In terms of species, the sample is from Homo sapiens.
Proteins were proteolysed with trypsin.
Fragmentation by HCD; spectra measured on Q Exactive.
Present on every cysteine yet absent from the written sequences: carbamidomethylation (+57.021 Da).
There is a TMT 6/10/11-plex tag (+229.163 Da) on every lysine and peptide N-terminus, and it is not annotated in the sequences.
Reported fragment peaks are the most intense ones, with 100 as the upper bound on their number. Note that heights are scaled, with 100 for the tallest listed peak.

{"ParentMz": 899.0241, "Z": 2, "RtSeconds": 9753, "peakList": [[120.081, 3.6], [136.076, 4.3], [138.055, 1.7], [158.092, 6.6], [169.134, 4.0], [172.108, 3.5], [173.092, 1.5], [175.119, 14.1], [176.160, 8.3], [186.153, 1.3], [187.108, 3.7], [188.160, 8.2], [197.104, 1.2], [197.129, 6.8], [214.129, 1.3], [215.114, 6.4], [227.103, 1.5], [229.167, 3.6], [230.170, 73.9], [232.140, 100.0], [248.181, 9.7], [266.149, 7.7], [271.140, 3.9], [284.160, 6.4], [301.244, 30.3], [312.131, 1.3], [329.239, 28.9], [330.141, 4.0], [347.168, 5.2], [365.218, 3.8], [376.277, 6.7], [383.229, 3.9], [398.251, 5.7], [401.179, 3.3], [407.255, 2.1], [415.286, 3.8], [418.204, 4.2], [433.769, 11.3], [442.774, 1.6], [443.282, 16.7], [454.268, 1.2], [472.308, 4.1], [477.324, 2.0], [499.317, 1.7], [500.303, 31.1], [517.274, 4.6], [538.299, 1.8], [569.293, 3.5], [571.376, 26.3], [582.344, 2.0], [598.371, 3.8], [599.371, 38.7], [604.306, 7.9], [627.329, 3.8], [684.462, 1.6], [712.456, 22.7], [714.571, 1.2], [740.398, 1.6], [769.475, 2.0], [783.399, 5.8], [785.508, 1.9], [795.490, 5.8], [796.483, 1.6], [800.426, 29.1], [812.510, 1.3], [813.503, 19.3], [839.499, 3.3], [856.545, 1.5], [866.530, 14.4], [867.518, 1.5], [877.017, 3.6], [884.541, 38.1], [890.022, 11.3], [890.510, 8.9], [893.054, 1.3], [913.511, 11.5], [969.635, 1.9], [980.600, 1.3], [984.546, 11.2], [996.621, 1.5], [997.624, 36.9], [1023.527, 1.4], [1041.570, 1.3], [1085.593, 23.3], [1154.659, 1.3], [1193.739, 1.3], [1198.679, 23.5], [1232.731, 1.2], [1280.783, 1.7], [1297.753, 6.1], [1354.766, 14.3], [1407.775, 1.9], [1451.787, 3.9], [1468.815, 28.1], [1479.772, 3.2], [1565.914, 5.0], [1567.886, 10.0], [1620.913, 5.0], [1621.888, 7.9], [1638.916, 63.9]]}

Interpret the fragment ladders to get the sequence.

For precursor m/z 899.0241 and charge 2+: neutral mass 1796.034 Da.

y ladder, starting at 19.018 for water plus a proton, read from the C-terminus:
y1 175.119: +156.101 = R
y2 232.140: +57.021 = G
y3 347.168: +115.028 = D
y4 418.204: +71.036 = A
y5 517.274: +99.070 = V
y6 604.306: +87.032 = S
y8 800.426: +196.120 = a gap, perhaps P + V
y9 913.511: +113.085 = L/I
y10 984.546: +71.035 = A
y11 1085.593: +101.047 = T
y12 1198.679: +113.086 = L/I
y13 1297.753: +99.074 = V
y14 1354.766: +57.013 = G
y15 1468.815: +114.049 = N
The whole peptide (MH+) lies 328.23 above the last y ion, matching V with the terminal +229.16

Stepping through the b ions from the N-terminus, beginning from a proton (1.007):
b1 329.239: +328.232 = V with the terminal +229.16
b2 443.282: +114.043 = N
b3 500.303: +57.021 = G
b4 599.371: +99.068 = V
b5 712.456: +113.085 = L/I
b6 813.503: +101.047 = T
b7 884.541: +71.038 = A
b8 997.624: +113.083 = L/I
b10 1193.739: +196.115 = a gap, perhaps P + V
b11 1280.783: +87.044 = S
b 1565.914: +285.131 = a gap, perhaps E + R, or V + W
Step from the final b ion to the whole peptide (MH+ - H2O): 213.12 = a gap, perhaps G + R, or N + V

From these steps alone: VNGVLTAL<gap 196.115>SVADGR. I and L are not distinguished.

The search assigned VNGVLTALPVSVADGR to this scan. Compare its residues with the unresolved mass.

The gap of 196.115 is PV, calculated 196.121.
Whole peptide: calculated 1796.036 Da, measured 1796.034.

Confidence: high
Matched peaks: 175.119 -> y1, 232.140 -> y2, 347.168 -> y3, 418.204 -> y4, 517.274 -> y5, 604.306 -> y6, 800.426 -> y8, 913.511 -> y9, 984.546 -> y10, 1085.593 -> y11, 1198.679 -> y12, 1297.753 -> y13, 1354.766 -> y14, 1468.815 -> y15, 329.239 -> b1, 443.282 -> b2, 500.303 -> b3, 599.371 -> b4, 712.456 -> b5, 813.503 -> b6, 884.541 -> b7, 997.624 -> b8, 1193.739 -> b10, 1280.783 -> b11, 1565.914 -> b14, 158.092 -> y1-NH3, 214.129 -> y2-H2O, 215.114 -> y2-NH3, 330.141 -> y3-NH3, 401.179 -> y4-NH3, 783.399 -> y8-NH3, 1451.787 -> y15-NH3, 582.344 -> b4-NH3, 795.490 -> b6-H2O, 796.483 -> b6-NH3, 866.530 -> b7-H2O, 867.518 -> b7-NH3, 980.600 -> b8-NH3, 301.244 -> a1, 415.286 -> a2, 472.308 -> a3, 571.376 -> a4, 684.462 -> a5, 785.508 -> a6, 856.545 -> a7, 969.635 -> a8, 890.022 -> precursor-H2O²⁺, 890.510 -> precursor-NH3²⁺, 169.134 -> int PV-CO, 173.092 -> int TA, 187.108 -> int VS, 197.129 -> int PV, 266.149 -> int PVS-H2O, 271.140 -> int NGV, 284.160 -> int PVS, 383.229 -> int TALP, 454.268 -> int PVSVA, 569.293 -> int PVSVAD, 230.170 -> tag ion